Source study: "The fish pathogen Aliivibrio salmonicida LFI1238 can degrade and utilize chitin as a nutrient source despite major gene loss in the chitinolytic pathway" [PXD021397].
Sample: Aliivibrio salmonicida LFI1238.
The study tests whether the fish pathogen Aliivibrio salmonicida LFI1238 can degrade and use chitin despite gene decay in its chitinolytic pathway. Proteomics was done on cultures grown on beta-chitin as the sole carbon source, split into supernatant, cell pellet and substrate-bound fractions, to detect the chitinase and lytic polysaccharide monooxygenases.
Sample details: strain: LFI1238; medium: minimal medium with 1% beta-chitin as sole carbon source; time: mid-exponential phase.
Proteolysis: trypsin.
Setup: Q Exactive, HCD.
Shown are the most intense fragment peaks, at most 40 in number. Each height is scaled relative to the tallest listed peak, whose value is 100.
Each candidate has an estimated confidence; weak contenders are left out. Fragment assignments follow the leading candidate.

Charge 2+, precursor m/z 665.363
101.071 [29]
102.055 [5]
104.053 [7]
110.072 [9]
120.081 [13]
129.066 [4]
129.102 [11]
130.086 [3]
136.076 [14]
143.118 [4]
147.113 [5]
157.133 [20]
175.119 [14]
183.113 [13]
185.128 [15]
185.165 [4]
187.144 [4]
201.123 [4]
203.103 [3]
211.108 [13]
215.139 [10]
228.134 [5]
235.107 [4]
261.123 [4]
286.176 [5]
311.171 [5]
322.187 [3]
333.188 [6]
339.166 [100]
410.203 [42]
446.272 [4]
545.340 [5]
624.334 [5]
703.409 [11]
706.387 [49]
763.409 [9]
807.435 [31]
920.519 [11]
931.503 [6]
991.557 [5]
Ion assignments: 339.166 = b3 | 706.387 = y6 | 410.203 = b4 | 807.435 = y7 | 101.071 = Imm-Q | 157.133 = int. AL-CO | 185.128 = int. AL | 175.119 = y1 | 136.076 = Imm-Y | 183.113 = a2 | 211.108 = b2 | 920.519 = y8 | 215.139 = int. LT | 333.188 = y3 | 991.557 = y9 | 311.171 = a3 | 228.134 = int. VQ | 286.176 = int. ALT | 624.334 = b6 | 261.123 = int. PY | 187.144 = int. LT-CO | 201.123 = int. LS | 446.272 = y4
First choice: [-17.0265]-QVQALTPYLSAR
Confidence in the match: confident, 99%
Chemical formula: C60H96N16O18; Theoretical neutral mass: 1328.7089 Da; Explained intensity: 79%; From protein: Histidinol-phosphate aminotransferase (hisC, B6EJ89); Organism: Aliivibrio salmonicida; Precursor neutral mass: 1328.711 Da; Order not shown by the fragments: Q1-V2, P7-Y8, S10-A11